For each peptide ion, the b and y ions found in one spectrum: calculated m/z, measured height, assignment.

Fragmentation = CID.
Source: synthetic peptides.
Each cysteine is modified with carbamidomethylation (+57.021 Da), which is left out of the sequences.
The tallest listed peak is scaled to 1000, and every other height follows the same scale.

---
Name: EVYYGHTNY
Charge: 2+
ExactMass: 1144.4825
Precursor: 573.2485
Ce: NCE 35
Mz: [182.081, 229.118, 296.124, 375.166, 377.661, 392.182, 397.172, 459.193, 482.712, 508.727, 534.231, 555.245, 591.252, 749.325, 754.315, 850.373, 917.379, 964.416]
abundance: [140, 120, 40, 50, 90, 60, 50, 1000, 70, 240, 50, 390, 930, 10, 650, 20, 570, 80]
label: ["y1", "b2", "y2", "b6(2+)", "y6(2+)", "b3", "y3", "y7(2+)", "b8(2+)", "y8(2+)", "y4", "b4", "y5", "b6", "y6", "b7", "y7", "b8"]

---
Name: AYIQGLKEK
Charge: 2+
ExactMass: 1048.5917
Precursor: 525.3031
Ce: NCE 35
Mz: [235.108, 259.171, 276.155, 348.192, 351.711, 387.729, 404.250, 408.253, 452.250, 476.250, 489.785, 517.334, 533.272, 574.356, 646.356, 702.414, 774.451, 815.499, 903.493]
abundance: [610, 20, 90, 200, 30, 20, 150, 970, 40, 60, 400, 650, 30, 1000, 100, 770, 20, 740, 210]
label: ["b2", "y4(2+)", "y2", "b3", "y6(2+)", "b7(2+)", "y3", "y7(2+)", "b8(2+)", "b4", "y8(2+)", "y4", "b5", "y5", "b6", "y6", "b7", "y7", "b8"]

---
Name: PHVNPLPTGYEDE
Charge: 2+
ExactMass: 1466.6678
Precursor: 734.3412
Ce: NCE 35
Mz: [235.119, 263.087, 334.187, 392.130, 448.230, 538.780, 545.283, 555.193, 603.301, 612.215, 658.367, 660.815, 685.815, 713.262, 755.420, 810.315, 856.468, 913.489, 923.399, 1020.452, 1076.552, 1134.495, 1205.595, 1320.622]
abundance: [50, 30, 30, 20, 100, 30, 20, 30, 100, 50, 820, 330, 30, 90, 40, 1000, 110, 60, 40, 150, 150, 40, 110, 10]
label: ["b2", "y2", "b3", "y3", "b4", "b10(2+)", "b5", "y4", "b11(2+)", "y5", "b6", "b12(2+)", "y12(2+)", "y6", "b7", "y7", "b8", "b9", "y8", "y9", "b10", "y10", "b11", "b12"]

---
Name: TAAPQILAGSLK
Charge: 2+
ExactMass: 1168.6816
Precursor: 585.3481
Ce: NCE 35
Mz: [173.092, 244.129, 347.229, 404.250, 463.787, 469.241, 475.287, 499.306, 695.409, 701.456, 766.446, 823.467, 829.514, 926.567, 997.604]
abundance: [40, 100, 30, 50, 1000, 20, 60, 620, 40, 40, 40, 20, 20, 520, 190]
label: ["b2", "b3", "y3", "y4", "y9(2+)", "b5", "y5", "y10(2+)", "b7", "y7", "b8", "b9", "y8", "y9", "y10"]

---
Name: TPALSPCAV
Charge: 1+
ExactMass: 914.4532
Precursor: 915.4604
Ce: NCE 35
Mz: [349.154, 383.229, 446.207, 470.261, 533.239, 567.314, 646.323, 717.360, 727.344, 798.381, 814.413]
abundance: [50, 30, 1000, 270, 340, 20, 100, 50, 80, 320, 60]
label: ["y3", "b4", "y4", "b5", "y5", "b6", "y6", "y7", "b7", "b8", "y8"]

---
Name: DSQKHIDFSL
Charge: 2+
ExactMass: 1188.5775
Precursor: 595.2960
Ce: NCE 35
Mz: [219.134, 366.202, 412.698, 430.237, 459.220, 481.229, 486.233, 494.267, 529.749, 537.783, 709.363, 731.372, 824.390, 859.467, 971.458]
abundance: [250, 188, 250, 62, 125, 250, 688, 188, 1000, 562, 812, 250, 562, 250, 375]
label: ["y2", "y3", "b7(2+)", "y7(2+)", "b4", "y4", "b8(2+)", "y8(2+)", "b9(2+)", "y9(2+)", "b6", "y6", "b7", "y7", "b8"]

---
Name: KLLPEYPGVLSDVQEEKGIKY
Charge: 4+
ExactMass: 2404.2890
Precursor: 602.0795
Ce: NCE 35
Mz: [182.081, 355.270, 372.718, 421.245, 449.755, 470.249, 497.764, 499.289, 503.272, 547.298, 554.630, 555.832, 581.366, 608.984, 648.328, 656.861, 684.349, 704.870, 706.395, 722.044, 742.079, 744.429, 754.404, 782.914, 831.441, 898.503, 899.467, 997.572]
abundance: [10, 50, 20, 30, 20, 90, 20, 90, 30, 40, 1000, 130, 90, 30, 300, 10, 120, 270, 80, 20, 20, 270, 50, 140, 260, 30, 20, 40]
label: ["y1", "b3", "b6(2+)", "b7(2+)", "b8(2+)", "y12(3+)", "y8(2+)", "b9(2+)", "y13(3+)", "y9(2+)", "y15(3+)", "b10(2+)", "b5", "y16(3+)", "y11(2+)", "b12(2+)", "y18(3+)", "y12(2+)", "b13(2+)", "y19(3+)", "b20(3+)", "b6", "y13(2+)", "y14(2+)", "y15(2+)", "b8", "b16(2+)", "b9"]

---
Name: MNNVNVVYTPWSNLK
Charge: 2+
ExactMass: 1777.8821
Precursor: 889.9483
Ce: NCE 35
Mz: [360.134, 459.202, 461.272, 573.245, 647.351, 672.313, 744.404, 767.407, 771.382, 824.428, 845.452, 934.445, 1008.515, 1035.493, 1107.583, 1206.652, 1318.625, 1320.695, 1419.763, 1632.784]
abundance: [50, 100, 50, 50, 10, 280, 600, 20, 160, 10, 580, 140, 810, 160, 1000, 150, 20, 400, 40, 10]
label: ["b3", "b4", "y4", "b5", "y5", "b6", "y6", "y13(2+)", "b7", "y14(2+)", "y7", "b8", "y8", "b9", "y9", "y10", "b11", "y11", "y12", "b14"]

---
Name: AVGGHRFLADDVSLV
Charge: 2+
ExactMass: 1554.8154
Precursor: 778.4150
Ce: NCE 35
Mz: [318.202, 417.271, 422.215, 455.256, 512.770, 532.298, 570.283, 578.316, 619.817, 647.325, 663.333, 664.852, 693.362, 718.362, 719.875, 725.384, 838.468, 909.505, 978.514, 1024.532, 1134.615, 1139.559, 1238.628, 1325.660]
abundance: [14, 27, 14, 27, 81, 14, 622, 68, 716, 14, 865, 27, 68, 27, 1000, 41, 162, 108, 14, 189, 27, 135, 135, 27]
label: ["y3", "y4", "b5", "b9(2+)", "b10(2+)", "y5", "b11(2+)", "b6", "b12(2+)", "y6", "b13(2+)", "y12(2+)", "y13(2+)", "y7", "b14(2+)", "b7", "b8", "b9", "y9", "b10", "y10", "b11", "b12", "b13"]

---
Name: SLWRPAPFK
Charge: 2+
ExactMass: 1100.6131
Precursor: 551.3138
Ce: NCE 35
Mz: [201.123, 272.156, 294.181, 320.682, 356.200, 358.216, 387.203, 391.234, 404.727, 451.256, 462.271, 478.261, 507.798, 543.304, 559.324, 640.357, 711.394, 715.425, 808.446, 901.504, 955.515]
abundance: [288, 25, 88, 50, 62, 12, 38, 600, 213, 1000, 62, 137, 238, 800, 200, 62, 913, 200, 100, 562, 962]
label: ["b2", "b4(2+)", "y2", "b5(2+)", "b6(2+)", "y6(2+)", "b3", "y3", "b7(2+)", "y7(2+)", "y4", "b8(2+)", "y8(2+)", "b4", "y5", "b5", "b6", "y6", "b7", "y7", "b8"]

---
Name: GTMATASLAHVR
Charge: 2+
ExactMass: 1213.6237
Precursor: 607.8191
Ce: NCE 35
Mz: [175.119, 274.187, 290.117, 341.703, 361.154, 377.222, 411.246, 427.746, 462.202, 463.264, 471.229, 482.283, 520.763, 528.785, 533.239, 579.308, 595.367, 620.271, 682.399, 733.355, 753.437, 804.392, 854.484, 925.521, 941.451, 1040.519, 1056.562]
abundance: [40, 160, 70, 10, 90, 20, 540, 160, 110, 340, 30, 820, 60, 570, 100, 50, 340, 30, 1000, 60, 920, 60, 880, 320, 240, 200, 50]
label: ["y1", "y2", "b3", "y6(2+)", "b4", "y7(2+)", "y3", "y8(2+)", "b5", "y9(2+)", "b10(2+)", "y4", "b11(2+)", "y10(2+)", "b6", "y11(2+)", "y5", "b7", "y6", "b8", "y7", "b9", "y8", "y9", "b10", "b11", "y10"]